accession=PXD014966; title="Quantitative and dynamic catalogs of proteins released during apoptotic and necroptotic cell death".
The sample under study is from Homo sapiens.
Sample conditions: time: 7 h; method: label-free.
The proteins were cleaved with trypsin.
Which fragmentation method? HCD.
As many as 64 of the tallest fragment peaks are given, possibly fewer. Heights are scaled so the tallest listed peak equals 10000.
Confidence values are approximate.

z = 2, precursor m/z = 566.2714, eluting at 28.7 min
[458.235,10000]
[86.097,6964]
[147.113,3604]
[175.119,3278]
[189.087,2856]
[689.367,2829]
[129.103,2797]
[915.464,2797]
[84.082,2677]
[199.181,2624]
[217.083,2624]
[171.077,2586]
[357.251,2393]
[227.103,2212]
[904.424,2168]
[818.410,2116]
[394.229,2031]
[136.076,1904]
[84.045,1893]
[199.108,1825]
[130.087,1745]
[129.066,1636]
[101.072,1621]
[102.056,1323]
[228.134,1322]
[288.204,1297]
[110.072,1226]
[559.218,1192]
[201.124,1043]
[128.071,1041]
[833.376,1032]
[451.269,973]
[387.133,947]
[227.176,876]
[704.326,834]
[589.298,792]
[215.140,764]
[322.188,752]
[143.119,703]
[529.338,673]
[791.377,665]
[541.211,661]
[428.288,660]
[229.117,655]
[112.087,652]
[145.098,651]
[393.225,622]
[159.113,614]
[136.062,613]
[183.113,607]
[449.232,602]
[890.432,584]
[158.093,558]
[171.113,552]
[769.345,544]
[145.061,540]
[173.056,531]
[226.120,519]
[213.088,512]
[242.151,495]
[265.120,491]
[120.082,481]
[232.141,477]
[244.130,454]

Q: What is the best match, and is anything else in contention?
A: {"TDPEC(cam)TAPIK": "99%"}

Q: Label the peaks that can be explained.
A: 458.24 [y8(2+)], 86.10 [L/I immonium], 147.11 [y1], 189.09 [a2], 689.37 [y6], 129.10 [y1-H2O], 915.46 [y8], 84.08 [K-NH3 immonium], 217.08 [b2], 357.25 [y3], 227.10 [int PE], 818.41 [y7], 84.05 [E-H2O immonium], 199.11 [int PE-CO], 130.09 [y1-NH3], 102.06 [E immonium], 559.22 [int PEC(cam)TA], 387.13 [int PEC(cam)], 529.34 [y5], 428.29 [y4], 449.23 [y8-H2O(2+)], 213.09 [int DP]

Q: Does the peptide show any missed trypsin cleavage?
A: There are none.

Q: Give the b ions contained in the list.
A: b2.

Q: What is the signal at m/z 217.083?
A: m/z 217.083 is labelled b2, which refers to the first 2 residues (TD), charge 1+.